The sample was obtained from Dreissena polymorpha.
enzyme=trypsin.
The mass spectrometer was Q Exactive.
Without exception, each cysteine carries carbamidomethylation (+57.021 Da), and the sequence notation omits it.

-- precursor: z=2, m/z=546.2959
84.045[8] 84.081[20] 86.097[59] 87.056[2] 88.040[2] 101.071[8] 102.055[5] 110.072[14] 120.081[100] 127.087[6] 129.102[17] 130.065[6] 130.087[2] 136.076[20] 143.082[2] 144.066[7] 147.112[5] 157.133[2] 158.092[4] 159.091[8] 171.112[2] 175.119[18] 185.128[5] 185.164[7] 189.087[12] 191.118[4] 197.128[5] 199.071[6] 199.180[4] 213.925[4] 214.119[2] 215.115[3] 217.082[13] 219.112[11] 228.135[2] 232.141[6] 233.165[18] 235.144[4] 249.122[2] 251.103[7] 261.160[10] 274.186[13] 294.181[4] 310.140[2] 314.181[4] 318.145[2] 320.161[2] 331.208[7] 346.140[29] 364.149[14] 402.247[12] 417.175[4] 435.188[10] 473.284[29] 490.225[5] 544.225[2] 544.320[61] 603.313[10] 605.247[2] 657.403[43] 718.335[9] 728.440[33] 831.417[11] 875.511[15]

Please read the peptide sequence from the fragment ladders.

At charge 2+, a precursor m/z of 546.2959 gives a neutral mass of 1090.577 Da.

y ladder, read from the C-terminal end, beginning with water plus a proton (19.018):
y1 175.119: +156.101 = R
y2 232.141: +57.022 = G
y3 331.208: +99.067 = V
y4 402.247: +71.039 = A
y5 473.284: +71.037 = A
y6 544.320: +71.036 = A
y7 657.403: +113.083 = L/I
y8 728.440: +71.037 = A
y9 875.511: +147.071 = F
Last y ion to whole peptide (MH+): 216.07 = perhaps D + T, or E + S (order unknown)

For the b series, read from the N-terminus and start from a proton (1.007):
b2 217.082: +216.075 = perhaps D + T, or E + S (order unknown)
b3 364.149: +147.067 = F
b4 435.188: +71.039 = A

So far the sequence reads [216.075 Da]FALAAAVGR, with masses in place of the unread parts. I and L are not distinguished.

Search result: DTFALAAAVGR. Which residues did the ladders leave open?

DT accounts for the 216.075 gap (calc. 216.075).
The peptide's calculated mass is 1090.577 Da.

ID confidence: 99%
Assignments:
86.097 Imm-L/I
88.040 a1
120.081 Imm-F
143.082 internal AA
157.133 internal AL-CO
158.092 y1-NH3
171.112 internal AV
175.119 y1
185.128 internal AL
189.087 a2
191.118 internal FA-CO
199.071 b2-H2O
214.119 internal AAA
215.115 y2-NH3
217.082 b2
219.112 internal FA
228.135 internal AVG
232.141 y2
249.122 internal TF
314.181 y3-NH3
320.161 internal TFA
331.208 y3
346.140 b3-H2O
364.149 b3
402.247 y4
417.175 b4-H2O
435.188 b4
473.284 y5
544.320 y6
657.403 y7
728.440 y8
875.511 y9